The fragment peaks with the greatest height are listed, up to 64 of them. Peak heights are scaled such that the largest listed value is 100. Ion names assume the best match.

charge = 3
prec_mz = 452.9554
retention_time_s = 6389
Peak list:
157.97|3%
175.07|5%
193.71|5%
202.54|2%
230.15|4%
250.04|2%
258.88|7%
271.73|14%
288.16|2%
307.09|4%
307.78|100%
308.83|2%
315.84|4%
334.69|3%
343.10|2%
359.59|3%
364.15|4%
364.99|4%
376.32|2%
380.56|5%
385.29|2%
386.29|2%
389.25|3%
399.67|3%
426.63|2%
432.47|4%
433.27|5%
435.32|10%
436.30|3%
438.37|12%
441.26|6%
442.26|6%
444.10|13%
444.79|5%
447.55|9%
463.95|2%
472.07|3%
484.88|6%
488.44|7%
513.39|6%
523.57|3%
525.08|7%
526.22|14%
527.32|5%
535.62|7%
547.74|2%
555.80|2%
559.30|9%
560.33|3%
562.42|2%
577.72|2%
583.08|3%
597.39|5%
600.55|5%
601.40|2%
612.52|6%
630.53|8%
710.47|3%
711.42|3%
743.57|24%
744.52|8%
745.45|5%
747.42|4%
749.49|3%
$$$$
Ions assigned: 288.16 = y2 | 389.25 = y3 | 488.44 = y4 | 559.30 = y5 | 630.53 = y6 | 743.57 = y7 | 386.29 = b1 | 307.78 = b3++ | 435.32 = b6++ | 560.33 = y5 M+1 | 744.52 = y7 M+1
Top hit: (tmt)-RLDLAAVTLR 0.99
Mods: a TMT 6/10/11-plex tag on the N-terminus | Chemical formula: C57[13C]4H110N17[15N]O16 | Calculated mass: 1355.8452 Da | Precursor mass error: -0.6 ppm | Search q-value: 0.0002 | From protein: Endosomal transmembrane epsin interactor 1 (ENTREP1, Q15884) | Location: 301-310 | Species: Homo sapiens | Precursor neutral mass: 1355.844 Da

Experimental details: The origin of the sample is Homo sapiens. Protease for the digest: trypsin. Mass spectrometer Orbitrap Fusion, fragmentation CID. Expect fragment mass errors of up to 0.5 m/z.